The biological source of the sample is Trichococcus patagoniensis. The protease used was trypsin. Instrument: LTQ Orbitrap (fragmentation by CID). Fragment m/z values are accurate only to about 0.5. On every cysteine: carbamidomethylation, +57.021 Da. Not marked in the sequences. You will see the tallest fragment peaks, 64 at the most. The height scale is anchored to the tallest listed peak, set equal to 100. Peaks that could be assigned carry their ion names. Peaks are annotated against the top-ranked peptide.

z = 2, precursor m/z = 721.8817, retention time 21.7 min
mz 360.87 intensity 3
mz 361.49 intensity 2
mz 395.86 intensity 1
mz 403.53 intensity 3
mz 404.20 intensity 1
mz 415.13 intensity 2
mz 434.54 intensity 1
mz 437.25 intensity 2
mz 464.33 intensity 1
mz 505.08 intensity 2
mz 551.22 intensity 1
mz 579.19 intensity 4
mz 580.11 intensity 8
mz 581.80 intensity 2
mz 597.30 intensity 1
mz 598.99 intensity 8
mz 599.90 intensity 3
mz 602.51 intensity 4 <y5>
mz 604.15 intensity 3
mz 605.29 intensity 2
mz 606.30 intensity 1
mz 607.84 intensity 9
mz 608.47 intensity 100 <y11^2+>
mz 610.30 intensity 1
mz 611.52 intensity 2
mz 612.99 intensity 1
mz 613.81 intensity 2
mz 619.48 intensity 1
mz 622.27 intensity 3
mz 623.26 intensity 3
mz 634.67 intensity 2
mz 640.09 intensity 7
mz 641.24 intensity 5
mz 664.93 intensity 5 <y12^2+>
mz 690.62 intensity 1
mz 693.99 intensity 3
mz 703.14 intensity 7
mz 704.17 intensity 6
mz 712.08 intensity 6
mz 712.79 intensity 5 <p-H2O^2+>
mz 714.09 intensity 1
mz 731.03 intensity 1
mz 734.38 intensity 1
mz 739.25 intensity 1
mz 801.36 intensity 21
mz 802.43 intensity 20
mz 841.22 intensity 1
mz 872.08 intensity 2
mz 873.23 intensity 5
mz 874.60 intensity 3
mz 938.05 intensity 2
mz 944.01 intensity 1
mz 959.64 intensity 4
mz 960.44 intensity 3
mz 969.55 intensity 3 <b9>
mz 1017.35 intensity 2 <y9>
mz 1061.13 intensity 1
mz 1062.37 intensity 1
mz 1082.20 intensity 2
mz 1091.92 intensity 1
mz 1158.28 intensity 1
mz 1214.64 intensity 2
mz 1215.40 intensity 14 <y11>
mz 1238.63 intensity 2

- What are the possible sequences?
  * NIPTSQAEQISVR (confidence 0.90)

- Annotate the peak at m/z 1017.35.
  The annotation at m/z 1017.35 is y9, which stands for the last 9 residues (SQAEQISVR), charge 1+.

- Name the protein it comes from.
  Bifunctional protein PyrR (pyrR, A0A2T5IL20), residues 152 to 164.

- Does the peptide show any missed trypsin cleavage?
  Missed cleavages: none.

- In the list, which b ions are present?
  b9.